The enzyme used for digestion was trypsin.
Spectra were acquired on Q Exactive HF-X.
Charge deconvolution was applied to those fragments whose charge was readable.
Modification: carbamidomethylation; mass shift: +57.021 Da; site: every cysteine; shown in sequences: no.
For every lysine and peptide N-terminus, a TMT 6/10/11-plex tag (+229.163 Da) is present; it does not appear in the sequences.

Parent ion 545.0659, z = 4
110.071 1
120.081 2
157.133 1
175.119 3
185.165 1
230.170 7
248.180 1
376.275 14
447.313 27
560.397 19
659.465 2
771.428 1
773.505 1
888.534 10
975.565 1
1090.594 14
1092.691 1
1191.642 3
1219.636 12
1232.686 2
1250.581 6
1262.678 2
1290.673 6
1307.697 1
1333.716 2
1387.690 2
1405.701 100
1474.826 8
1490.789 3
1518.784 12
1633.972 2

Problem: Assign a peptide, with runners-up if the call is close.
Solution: WKDSDEADLVLAK - firm, 99%

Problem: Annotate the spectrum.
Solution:
mz,ion
1405.701,b8
447.313,y2
560.397,y3
376.275,y1
1090.594,b5
1518.784,b9
1219.636,b6
888.534,b3
230.170,cleaved tag
1290.673,b7
1490.789,a9
1191.642,a6
659.465,y4
1262.678,a7
1387.690,b8-H2O
773.505,b2
975.565,b4